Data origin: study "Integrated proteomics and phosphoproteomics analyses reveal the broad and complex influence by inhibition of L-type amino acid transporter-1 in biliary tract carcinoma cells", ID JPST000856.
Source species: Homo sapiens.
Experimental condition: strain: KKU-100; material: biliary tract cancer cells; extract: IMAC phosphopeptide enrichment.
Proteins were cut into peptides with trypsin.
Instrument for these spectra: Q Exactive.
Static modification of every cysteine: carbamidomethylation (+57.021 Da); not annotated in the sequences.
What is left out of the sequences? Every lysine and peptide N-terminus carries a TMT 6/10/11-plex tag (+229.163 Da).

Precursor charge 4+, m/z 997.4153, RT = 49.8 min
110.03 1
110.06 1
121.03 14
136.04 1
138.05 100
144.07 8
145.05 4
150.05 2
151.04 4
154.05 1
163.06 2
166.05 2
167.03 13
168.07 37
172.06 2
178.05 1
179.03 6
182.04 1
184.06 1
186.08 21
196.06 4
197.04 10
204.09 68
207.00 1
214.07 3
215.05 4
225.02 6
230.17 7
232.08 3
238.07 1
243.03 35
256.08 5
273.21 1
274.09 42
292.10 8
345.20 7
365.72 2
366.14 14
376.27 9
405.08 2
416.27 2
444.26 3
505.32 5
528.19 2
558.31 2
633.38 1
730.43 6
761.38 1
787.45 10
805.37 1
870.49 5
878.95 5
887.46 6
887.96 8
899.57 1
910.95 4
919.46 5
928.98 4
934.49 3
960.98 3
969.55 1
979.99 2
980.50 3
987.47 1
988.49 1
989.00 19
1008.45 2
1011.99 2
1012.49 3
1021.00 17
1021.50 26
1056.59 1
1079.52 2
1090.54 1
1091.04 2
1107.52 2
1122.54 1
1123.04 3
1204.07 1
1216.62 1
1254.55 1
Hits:
1) DVNCSVM(ox)GPQEK, glycosylated (about 2148 Da of glycan, composition uncertain), taking the precursor as the M+1 isotope peak, good, 90%
Precursor neutral mass: 3985.632 Da
Fragment assignments: 376.27 [y1] | 505.32 [y2] | 633.38 [y3] | 730.43 [y4] | 365.72 [y4++] | 787.45 [y5] | 934.49 [y6] | 345.20 [b1] | 444.26 [b2] | 558.31 [b3] | 805.37 [b5] | 870.49 [y6-CH4SO] | 969.55 [y7-CH4SO] | 1056.59 [y8-CH4SO] | 1216.62 [y9-CH4SO] | 987.47 [b7-CH4SO] | 416.27 [a2] | 138.05 [oxonium HexNAc fragment] | 144.07 [oxonium HexNAc fragment] | 168.07 [oxonium HexNAc-2H2O] | 186.08 [oxonium HexNAc-H2O] | 204.09 [oxonium HexNAc] | 274.09 [oxonium NeuAc-H2O] | 292.10 [oxonium NeuAc] | 366.14 [oxonium HexHexNAc] | 528.19 [oxonium Hex2HexNAc] | 919.46 [Y0++] | 1021.00 [Y1++] | 1122.54 [Y2++] | 230.17 [intact tag] | 1021.50 [Y1++ isotope] | 1123.04 [Y2++ isotope]